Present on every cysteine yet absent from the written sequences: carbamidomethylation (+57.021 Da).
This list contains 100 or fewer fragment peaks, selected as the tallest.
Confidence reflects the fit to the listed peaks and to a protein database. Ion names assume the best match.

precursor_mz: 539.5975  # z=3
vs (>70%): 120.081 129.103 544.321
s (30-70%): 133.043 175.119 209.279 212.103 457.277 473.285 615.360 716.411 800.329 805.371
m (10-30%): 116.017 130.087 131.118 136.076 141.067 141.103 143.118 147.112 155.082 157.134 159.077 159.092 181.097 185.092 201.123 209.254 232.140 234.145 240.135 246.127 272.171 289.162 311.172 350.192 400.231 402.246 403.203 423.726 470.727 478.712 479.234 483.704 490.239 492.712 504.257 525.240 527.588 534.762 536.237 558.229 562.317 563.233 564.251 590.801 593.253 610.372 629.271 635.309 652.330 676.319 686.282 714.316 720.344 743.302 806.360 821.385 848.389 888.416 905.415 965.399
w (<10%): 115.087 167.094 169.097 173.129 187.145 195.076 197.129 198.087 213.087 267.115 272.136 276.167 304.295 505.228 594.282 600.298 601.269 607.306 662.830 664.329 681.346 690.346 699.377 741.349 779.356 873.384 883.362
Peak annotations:
y1 +R 175.119
y2 +N 289.162
y3 +L 402.246
y4 +A 473.285
y5 +A 544.321
y6 +A 615.360
y7 +T 716.411
b5 558.229
b6 +A 629.271
b7 +G 686.282
b8 +G 743.302
b9 +G 800.329
y2-NH3 272.136
y7-NH3 699.377
y7-NH3²⁺ 350.192
y8-H2O²⁺ 400.231
y14-NH3²⁺ 607.306
b10-H2O 883.362
b11-H2O²⁺ 492.712
a6 601.269
Peptide: DDRGNAGGGTTAAALNR (confident)
Modifications: none; Share of listed intensity explained: 27%; Bonds covered: 12 of 16; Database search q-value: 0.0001; Protein: SWIRM domain-containing protein (TGGT1_286920, S7UP96); Location: 141-157; Residues whose order the peaks leave open: D1-N5

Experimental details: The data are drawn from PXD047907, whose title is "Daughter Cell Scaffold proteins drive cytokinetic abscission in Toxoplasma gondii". Source species: Toxoplasma gondii GT1. Experimental condition: material: tachyzoites. The protein sample was treated with trypsin for digestion. The mass spectrometer used for acquisition was Q Exactive.